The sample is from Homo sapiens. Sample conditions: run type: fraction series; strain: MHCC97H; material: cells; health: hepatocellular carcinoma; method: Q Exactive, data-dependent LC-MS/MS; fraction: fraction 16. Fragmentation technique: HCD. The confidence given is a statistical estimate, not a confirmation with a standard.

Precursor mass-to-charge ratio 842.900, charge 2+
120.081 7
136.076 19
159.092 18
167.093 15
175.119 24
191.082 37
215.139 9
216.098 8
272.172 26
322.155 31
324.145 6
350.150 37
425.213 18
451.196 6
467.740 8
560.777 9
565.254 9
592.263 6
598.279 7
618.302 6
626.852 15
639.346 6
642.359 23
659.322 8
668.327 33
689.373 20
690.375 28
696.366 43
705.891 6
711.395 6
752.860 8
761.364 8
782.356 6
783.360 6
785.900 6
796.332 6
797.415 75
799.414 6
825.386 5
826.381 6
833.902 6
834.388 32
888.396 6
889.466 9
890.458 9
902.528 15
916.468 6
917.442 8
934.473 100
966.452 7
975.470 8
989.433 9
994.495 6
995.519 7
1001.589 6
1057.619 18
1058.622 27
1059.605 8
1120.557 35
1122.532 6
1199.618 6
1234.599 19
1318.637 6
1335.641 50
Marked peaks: y1 175.119, y3 425.213, y5 639.346, y6 696.366, y7 797.415, y8 934.473, y8^2+ 467.740, y9 1120.557, y9^2+ 560.777, y10 1234.599, y11 1335.641, y11^2+ 668.327, y12^2+ 761.364, b2 350.150, b3 451.196, b7 989.433, y8-H2O 916.468, y8-NH3 917.442, y11-H2O^2+ 659.322, y12-NH3^2+ 752.860, b9-H2O^2+ 565.254, a2 322.155, prec-H2O^2+ 833.902, prec-NH3^2+ 834.388, int. TI 215.139, int. TN 216.098, int. WH 324.145, immonium Y 136.076, immonium W 159.092
Top hit: YWTNWHTGTISYR (0.99)
Modified residues: none
Chemical formula: C79H105N21O21
Calculated monoisotopic mass: 1683.7794 Da
Share of listed intensity explained: 63%
Bond coverage: 10 of 12
From protein: Prolow-density lipoprotein receptor-related protein 1 (LRP1, Q07954)
Organism: Homo sapiens
Residues the ladder does not order: T9-I10, S11-Y12